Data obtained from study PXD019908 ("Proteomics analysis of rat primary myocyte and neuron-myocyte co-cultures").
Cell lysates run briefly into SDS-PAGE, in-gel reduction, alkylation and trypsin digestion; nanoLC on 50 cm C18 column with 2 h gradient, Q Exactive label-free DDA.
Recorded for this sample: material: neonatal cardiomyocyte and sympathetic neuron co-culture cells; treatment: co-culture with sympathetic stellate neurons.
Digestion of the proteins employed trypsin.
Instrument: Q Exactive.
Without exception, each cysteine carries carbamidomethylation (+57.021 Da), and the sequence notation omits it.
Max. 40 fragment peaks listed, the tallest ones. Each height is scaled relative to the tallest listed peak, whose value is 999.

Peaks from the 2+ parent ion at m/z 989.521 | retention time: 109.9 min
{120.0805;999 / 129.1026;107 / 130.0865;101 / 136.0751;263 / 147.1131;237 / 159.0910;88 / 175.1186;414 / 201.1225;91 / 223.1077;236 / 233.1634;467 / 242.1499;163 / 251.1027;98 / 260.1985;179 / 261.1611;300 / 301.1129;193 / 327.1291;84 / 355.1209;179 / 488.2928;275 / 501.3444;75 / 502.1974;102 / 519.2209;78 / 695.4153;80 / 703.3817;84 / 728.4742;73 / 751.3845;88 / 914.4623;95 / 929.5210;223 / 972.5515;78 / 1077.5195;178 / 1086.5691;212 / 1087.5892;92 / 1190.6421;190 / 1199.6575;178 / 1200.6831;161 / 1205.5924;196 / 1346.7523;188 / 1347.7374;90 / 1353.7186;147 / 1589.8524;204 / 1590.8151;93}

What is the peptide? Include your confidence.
{"FLQGDAFLNEDLNQLIK": 0.99}

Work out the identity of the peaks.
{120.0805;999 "Imm-F" / 129.1026;107 "y1-H2O" / 130.0865;101 "y1-NH3" / 136.0751;263 "?" / 147.1131;237 "y1" / 159.0910;88 "?" / 175.1186;414 "?" / 201.1225;91 "?" / 223.1077;236 "?" / 233.1634;467 "a2" / 242.1499;163 "internal-LQ" / 251.1027;98 "?" / 260.1985;179 "y2" / 261.1611;300 "b2" / 301.1129;193 "?" / 327.1291;84 "?" / 355.1209;179 "?" / 488.2928;275 "?" / 501.3444;75 "y4" / 502.1974;102 "?" / 519.2209;78 "?" / 695.4153;80 "?" / 703.3817;84 "?" / 728.4742;73 "y6" / 751.3845;88 "?" / 914.4623;95 "?" / 929.5210;223 "?" / 972.5515;78 "y8" / 1077.5195;178 "?" / 1086.5691;212 "y9" / 1087.5892;92 "?" / 1190.6421;190 "?" / 1199.6575;178 "y10" / 1200.6831;161 "?" / 1205.5924;196 "?" / 1346.7523;188 "y11" / 1347.7374;90 "?" / 1353.7186;147 "?" / 1589.8524;204 "y14" / 1590.8151;93 "?"}